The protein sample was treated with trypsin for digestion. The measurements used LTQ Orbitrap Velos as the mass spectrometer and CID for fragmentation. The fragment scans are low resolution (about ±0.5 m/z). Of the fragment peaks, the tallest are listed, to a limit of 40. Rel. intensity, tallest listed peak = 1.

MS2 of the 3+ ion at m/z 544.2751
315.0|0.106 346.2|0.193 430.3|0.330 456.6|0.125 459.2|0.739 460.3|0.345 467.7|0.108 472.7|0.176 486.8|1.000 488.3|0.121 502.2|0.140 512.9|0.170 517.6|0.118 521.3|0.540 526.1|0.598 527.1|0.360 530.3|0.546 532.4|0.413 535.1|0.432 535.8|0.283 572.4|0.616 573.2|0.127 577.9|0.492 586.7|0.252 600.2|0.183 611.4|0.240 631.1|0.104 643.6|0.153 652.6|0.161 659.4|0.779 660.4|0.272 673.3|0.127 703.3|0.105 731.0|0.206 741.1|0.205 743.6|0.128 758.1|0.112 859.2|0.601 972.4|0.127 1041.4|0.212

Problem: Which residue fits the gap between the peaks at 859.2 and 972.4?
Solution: They sit 113.2 apart, and that matches leucine or isoleucine (L/I) (residue mass 113.1).

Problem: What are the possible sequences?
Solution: AYHDADADLSLIQAK
Conf.: firm, 99%

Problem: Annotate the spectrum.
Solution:
486.8  b9++
659.4  y6
459.2  y4
572.4  y5
859.2  b8
530.3  b10++
577.9  b11-H2O++
430.3  b8++
660.4  y6 isotope
586.7  b11++
1041.4  b10-H2O
346.2  y3
643.6  b12++
673.3  b6
972.4  b9
573.2  y5 isotope

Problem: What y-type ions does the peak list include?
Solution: y3, y4, y5 and y6.

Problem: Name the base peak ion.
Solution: Assignment for m/z 486.8: b9++, i.e. the first 9 residues (AYHDADADL), charge 2+.